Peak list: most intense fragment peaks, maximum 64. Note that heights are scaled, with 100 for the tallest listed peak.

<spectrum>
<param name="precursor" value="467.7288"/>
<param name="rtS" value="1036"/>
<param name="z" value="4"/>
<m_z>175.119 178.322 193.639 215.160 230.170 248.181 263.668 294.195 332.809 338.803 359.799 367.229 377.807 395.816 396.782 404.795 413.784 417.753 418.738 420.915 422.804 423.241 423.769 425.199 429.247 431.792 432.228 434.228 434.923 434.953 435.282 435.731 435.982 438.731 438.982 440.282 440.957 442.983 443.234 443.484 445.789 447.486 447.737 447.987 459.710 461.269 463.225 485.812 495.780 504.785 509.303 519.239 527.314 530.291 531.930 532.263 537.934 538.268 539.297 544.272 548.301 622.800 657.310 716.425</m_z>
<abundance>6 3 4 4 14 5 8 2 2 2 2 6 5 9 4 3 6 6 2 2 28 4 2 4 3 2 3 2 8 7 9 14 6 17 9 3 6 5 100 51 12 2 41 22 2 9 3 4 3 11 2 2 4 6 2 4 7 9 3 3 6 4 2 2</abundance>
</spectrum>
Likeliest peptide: [TMT6plex]-RAS[Phospho]C[Methylthio]SSSTGGSK[TMT6plex]R, probability 0.70 or [TMT6plex]-RASC[Methylthio]SS[Phospho]STGGSK[TMT6plex]R, probability 0.15 or [TMT6plex]-RASC[Methylthio]S[Phospho]SSTGGSK[TMT6plex]R, probability 0.10
The doubt is over which residue is modified.
Protein match: Glycogen [starch] synthase, muscle (Gys1, Q9Z1E4)
Residues: 696-708
Precursor neutral mass: 1866.886 Da
Matched peaks for the first candidate:
175.119 → y1
193.639 → b1 2+
230.170 → tag ion
263.668 → b3-H3PO4 2+
367.229 → y5 2+
417.753 → y6 2+
425.199 → b6-H3PO4 2+
440.282 → b2-NH3
443.234 → p-H3PO4 4+
443.484 → p-H3PO4 4+ 13C
461.269 → y7 2+
463.225 → p-H2O 4+
495.780 → y8-H2O 2+
504.785 → y8 2+
519.239 → b8-H3PO4 2+
539.297 → y9-H2O 2+
548.301 → y9 2+
622.800 → y10 2+
657.310 → y11-H3PO4 2+
716.425 → y5-NH3

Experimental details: Origin (species): Mus musculus. Sample conditions: strain: C57BL/6J; material: quadriceps muscle; extract: TiO2 phosphopeptide enrichment (acetyl-lysine flow-through); sex: female; mixed groups: young, aged, aged + Corylin, pooled reference. Protein cleavage by trypsin. MS instrument: Orbitrap Fusion Lumos.